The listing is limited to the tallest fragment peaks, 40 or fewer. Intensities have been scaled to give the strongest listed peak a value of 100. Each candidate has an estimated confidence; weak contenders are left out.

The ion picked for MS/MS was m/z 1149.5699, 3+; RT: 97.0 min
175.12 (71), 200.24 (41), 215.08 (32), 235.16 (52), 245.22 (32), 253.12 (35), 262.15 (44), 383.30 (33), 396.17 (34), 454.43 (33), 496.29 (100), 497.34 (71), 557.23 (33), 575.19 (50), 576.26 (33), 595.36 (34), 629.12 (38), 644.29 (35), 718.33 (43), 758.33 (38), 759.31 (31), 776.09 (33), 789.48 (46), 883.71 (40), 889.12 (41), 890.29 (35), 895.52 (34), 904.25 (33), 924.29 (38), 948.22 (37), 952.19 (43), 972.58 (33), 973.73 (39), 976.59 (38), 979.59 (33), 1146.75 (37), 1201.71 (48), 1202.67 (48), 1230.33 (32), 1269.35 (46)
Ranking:
* APGALGLHAALTGAPFSGADAIAMGFADHYVPHDK - very likely, 90%
Modified residues: none; Calculated monoisotopic mass: 3445.6877 Da; Precursor mass error: +0.0 ppm; Cleavages seen: 9 of 34; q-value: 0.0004; Species: Mycolicibacterium smegmatis; Precursor neutral mass: 3445.688 Da; Stretches of unproven order: A1-L11, T12-A14, P15-A21, I22-D28, D34-K35
Matched peaks: y4 at 496.29, b14 at 1201.71, y2 at 262.15, y3(2+) at 200.24, b21(2+) at 924.29, y6 at 758.33, y5 at 595.36, y7 at 895.52, b11 at 972.58

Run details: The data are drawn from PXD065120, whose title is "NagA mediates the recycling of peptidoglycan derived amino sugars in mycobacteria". The specimen is from Mycolicibacterium smegmatis. Sample details: material: whole cells; medium: Middlebrook 7H9; time: mid-exponential phase (OD600 0.8); genotype: wild type. Digestion enzyme: trypsin. MS instrument: Orbitrap Fusion. Fragment tolerance: 0.5 m/z.